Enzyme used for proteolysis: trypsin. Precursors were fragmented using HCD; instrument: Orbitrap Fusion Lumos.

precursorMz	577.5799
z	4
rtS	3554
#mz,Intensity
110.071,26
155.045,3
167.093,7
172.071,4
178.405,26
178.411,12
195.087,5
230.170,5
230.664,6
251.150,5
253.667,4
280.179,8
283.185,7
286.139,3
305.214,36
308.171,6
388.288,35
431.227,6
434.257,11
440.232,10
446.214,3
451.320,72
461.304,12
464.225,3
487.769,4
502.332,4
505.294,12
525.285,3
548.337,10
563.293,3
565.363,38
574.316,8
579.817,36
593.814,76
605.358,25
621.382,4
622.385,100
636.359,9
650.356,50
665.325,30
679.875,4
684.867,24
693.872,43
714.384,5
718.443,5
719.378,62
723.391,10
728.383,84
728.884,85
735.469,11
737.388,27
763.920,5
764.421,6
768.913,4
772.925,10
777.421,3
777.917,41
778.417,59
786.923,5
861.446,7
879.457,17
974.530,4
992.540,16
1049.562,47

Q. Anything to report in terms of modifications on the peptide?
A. Yes, record a TMTpro tag on the N-terminus, carbamidomethylation on C3 and a TMTpro tag on K16.

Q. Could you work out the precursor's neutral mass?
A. M = (m/z − 1.00728) × 4 = 2306.290 Da.

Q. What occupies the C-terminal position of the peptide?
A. Lysine (K).

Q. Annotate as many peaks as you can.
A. 451.320 [y1] | 565.363 [y2] | 283.185 [y2(2+)] | 622.385 [y3] | 735.469 [y4] | 548.337 [y13(3+)] | 434.257 [b1] | 505.294 [b2] | 665.325 [b3] | 778.417 [b4] | 879.457 [b5] | 992.540 [b6] | 1049.562 [b7] | 593.814 [b8(2+)] | 650.356 [b9(2+)] | 693.872 [b10(2+)] | 737.388 [b11(2+)] | 786.923 [b12(2+)] | 605.358 [y3-17] | 718.443 [y4-17] | 861.446 [b5-18] | 974.530 [b6-18] | 684.867 [b10-18(2+)] | 728.383 [b11-18(2+)] | 777.917 [b12-18(2+)] | 167.093 [internal-GH-28] | 172.071 [internal-GN] | 195.087 [internal-GH] | 251.150 [internal-HL] | 308.171 [internal-LGH] | 110.071 [immonium H] | 305.214 [cleaved tag] | 728.884 [b11-18(2+) iso1]

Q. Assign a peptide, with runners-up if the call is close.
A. [TMTpro]-EAC[Carbamidomethyl]ITLGHLSSVLGNK[TMTpro], firm